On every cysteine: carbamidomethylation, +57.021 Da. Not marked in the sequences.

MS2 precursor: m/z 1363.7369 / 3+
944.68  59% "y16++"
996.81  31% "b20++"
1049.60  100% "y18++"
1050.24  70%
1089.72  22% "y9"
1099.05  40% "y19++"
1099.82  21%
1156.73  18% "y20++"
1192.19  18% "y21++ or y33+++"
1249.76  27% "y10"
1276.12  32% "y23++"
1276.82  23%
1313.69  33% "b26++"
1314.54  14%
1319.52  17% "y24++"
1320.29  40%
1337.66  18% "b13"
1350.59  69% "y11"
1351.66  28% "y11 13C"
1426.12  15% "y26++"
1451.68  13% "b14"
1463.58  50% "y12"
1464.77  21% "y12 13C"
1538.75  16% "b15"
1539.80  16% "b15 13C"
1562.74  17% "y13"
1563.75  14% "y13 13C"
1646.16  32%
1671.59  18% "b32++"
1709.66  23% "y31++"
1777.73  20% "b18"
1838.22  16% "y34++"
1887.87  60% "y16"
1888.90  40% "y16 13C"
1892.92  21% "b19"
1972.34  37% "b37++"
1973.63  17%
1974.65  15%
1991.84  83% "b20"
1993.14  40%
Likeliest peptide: ETAITGVKPEVLVNSPAADVPLPDLVITCNNICNTLLK
Assignment confidence: probable
Chemical formula: C179H302N46O58S2
Calculated mass: 4088.1538 Da
Mass error: +8.6 ppm
Share of listed intensity explained: 78%
Bond coverage: 17 of 37
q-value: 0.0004
Source protein: R-phenyllactate dehydratase subunit alpha (fldB, A0A136WE19)

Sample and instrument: The study covers Acetobacterium wieringae and Anaerotignum neopropionicum DSM 3847. The sample: strain: Acetobacterium wieringae strain JM + Anaerotignum neopropionicum DSM 3847; material: cell pellet; treatment: carbon monoxide with 20 mM acetate; medium: basal medium with 1 mM formate, 0.1 g/L yeast extract, 20 mM acetate, CO/N2/CO2 (50:30:20) headspace; time: day 15; extract: SDS lysate, in-gel trypsin digest; fraction: gel slice 1. Digestion was done with trypsin. Fragment spectra were generated by CID and measured on LTQ Orbitrap. MS2 resolution: low (0.5 m/z tolerance).